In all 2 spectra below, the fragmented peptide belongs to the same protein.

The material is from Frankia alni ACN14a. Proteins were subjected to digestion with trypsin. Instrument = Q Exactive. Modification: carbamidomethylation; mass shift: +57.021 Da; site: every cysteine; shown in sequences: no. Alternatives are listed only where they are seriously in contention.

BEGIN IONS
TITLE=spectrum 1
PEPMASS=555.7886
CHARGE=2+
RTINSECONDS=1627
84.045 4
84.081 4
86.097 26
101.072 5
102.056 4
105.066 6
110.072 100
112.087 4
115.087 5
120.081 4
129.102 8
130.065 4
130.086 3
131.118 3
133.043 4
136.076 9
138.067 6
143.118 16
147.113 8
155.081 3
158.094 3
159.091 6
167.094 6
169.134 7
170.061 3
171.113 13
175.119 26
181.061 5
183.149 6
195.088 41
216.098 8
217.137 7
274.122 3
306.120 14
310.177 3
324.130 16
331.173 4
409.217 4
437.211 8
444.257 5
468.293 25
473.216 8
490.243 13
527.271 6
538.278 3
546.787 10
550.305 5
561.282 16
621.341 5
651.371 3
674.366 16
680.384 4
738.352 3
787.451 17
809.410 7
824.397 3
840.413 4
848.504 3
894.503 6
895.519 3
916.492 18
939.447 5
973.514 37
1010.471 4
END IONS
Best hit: HGELLAPSMR (prob. 0.99)
Identified fragments: y1 (175.119) | y4 (490.243) | y5 (561.282) | y6 (674.366) | y7 (787.451) | y8 (916.492) | y9 (973.514) | b2 (195.088) | b3 (324.130) | b4 (437.211) | b5 (550.305) | b6 (621.341) | y1-NH3 (158.094) | y4-NH3 (473.216) | b3-H2O (306.120) | a2 (167.094) | a4 (409.217) | precursor-H2O++ (546.787) | immonium E-H2O (84.045) | immonium L/I (86.097) | immonium E (102.056) | immonium H (110.072) | immonium R-NH3 (112.087)

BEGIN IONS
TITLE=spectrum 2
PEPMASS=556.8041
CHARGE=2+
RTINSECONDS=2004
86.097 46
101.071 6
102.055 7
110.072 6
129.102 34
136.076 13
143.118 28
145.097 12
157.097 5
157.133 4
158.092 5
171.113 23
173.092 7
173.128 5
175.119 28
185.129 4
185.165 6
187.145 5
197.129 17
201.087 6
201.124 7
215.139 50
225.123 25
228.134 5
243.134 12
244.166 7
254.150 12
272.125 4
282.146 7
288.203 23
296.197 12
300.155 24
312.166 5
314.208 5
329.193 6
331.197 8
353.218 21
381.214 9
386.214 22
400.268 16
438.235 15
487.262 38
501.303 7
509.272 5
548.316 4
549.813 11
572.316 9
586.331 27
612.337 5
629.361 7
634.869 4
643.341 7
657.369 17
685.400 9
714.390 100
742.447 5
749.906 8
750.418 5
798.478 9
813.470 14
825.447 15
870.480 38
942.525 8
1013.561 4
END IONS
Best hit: ELGVGAVTGPGR (prob. 0.99)
Identified fragments: y1 (175.119) | y3 (329.193) | y4 (386.214) | y5 (487.262) | y6 (586.331) | y7 (657.369) | y8 (714.390) | y10 (870.480) | b2 (243.134) | b3 (300.155) | y1-NH3 (158.092) | y3-NH3 (312.166) | b2-H2O (225.123) | b3-H2O (282.146) | b4-H2O (381.214) | b5-H2O (438.235) | b6-H2O (509.272) | a1 (102.055) | a2 (215.139) | int. GV-CO (129.102) | int. GV (157.097) | int. VT-CO (173.128) | int. VT (201.124) | int. VGA (228.134) | immonium L/I (86.097)
Probably co-isolated: VAEAIQGLSPK (2+, m/z 556.82): b2 (171.113) | y2 (244.166) | y3 (331.197) | y5 (501.303) | b6 (612.337) | y6 (629.361) | y7 (742.447) | y9 (942.525) | y10 (1013.561)

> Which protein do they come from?
Gcp-like domain-containing protein (FRAAL1128, Q0RRM5).

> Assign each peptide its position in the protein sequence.
HGELLAPSMR (57-66), ELGVGAVTGPGR (168-179).

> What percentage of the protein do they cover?
Sequence coverage is 8% (22 of 268 residues).